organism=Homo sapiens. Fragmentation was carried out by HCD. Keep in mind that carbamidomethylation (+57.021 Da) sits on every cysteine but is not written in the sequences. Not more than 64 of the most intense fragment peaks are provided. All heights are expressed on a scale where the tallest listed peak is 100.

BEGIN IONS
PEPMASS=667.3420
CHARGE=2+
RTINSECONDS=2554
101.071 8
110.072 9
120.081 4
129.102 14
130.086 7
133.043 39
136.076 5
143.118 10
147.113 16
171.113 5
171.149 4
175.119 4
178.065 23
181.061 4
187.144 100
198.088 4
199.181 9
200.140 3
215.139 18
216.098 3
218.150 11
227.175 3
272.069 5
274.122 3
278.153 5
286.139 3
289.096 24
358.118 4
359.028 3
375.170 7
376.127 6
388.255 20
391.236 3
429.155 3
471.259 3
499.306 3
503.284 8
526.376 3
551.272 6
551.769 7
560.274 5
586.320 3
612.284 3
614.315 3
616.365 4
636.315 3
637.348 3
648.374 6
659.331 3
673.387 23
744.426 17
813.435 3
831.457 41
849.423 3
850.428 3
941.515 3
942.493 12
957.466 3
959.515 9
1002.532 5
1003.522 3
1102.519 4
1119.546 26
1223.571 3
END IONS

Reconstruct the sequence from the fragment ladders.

For precursor m/z 667.3420 and charge 2+: neutral mass 1332.669 Da.

The y ladder begins at 19.018 (water plus a proton) and is read from the C-terminus:
y1 147.113: +128.095 = K
y2 218.150: +71.037 = A
y4 388.255: +170.105 = tentatively A + V, or G + L/I, order unknown
y5 503.284: +115.029 = D
y6 616.365: +113.081 = L/I
y7 673.387: +57.022 = G
y8 744.426: +71.039 = A
y9 831.457: +87.031 = S
y10 959.515: +128.058 = Q
y11 1119.546: +160.031 = C(+57.02)
Step from the last y ion to MH+: 214.13 = tentatively L/I + T, order unknown

We read the b series from the N-terminus, starting from a proton (1.007):
b2 215.139: +214.132 = tentatively L/I + T, order unknown
b3 375.170: +160.031 = C(+57.02)

Result: [214.132]CQSAGLD[170.105]AK, incomplete where a mass is shown. Read L as L or I.

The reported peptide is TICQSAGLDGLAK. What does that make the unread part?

TI accounts for the 214.132 gap (calc. 214.132).
GL accounts for the 170.105 gap (calc. 170.106).
Total: 1332.671 Da calculated, 1332.669 Da from the precursor.

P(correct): 99%
Marked peaks: y1 at 147.113; y2 at 218.150; y4 at 388.255; y5 at 503.284; y6 at 616.365; y7 at 673.387; y8 at 744.426; y9 at 831.457; y10 at 959.515; y11 at 1119.546; y11++ at 560.274; b2 at 215.139; b3 at 375.170; y1-H2O at 129.102; y1-NH3 at 130.086; y2-H2O at 200.140; y10-NH3 at 942.493; y10-H2O++ at 471.259; y11-NH3 at 1102.519; y11-H2O++ at 551.272; y11-NH3++ at 551.769; a2 at 187.144; int GL-CO at 143.118; int GL at 171.113; int QS-H2O at 198.088; int QS at 216.098; int IC at 274.122; int GLD at 286.139; int CQ at 289.096; int CQS-H2O at 358.118; int CQS at 376.127; imm. Q at 101.071; imm. C(cam) at 133.043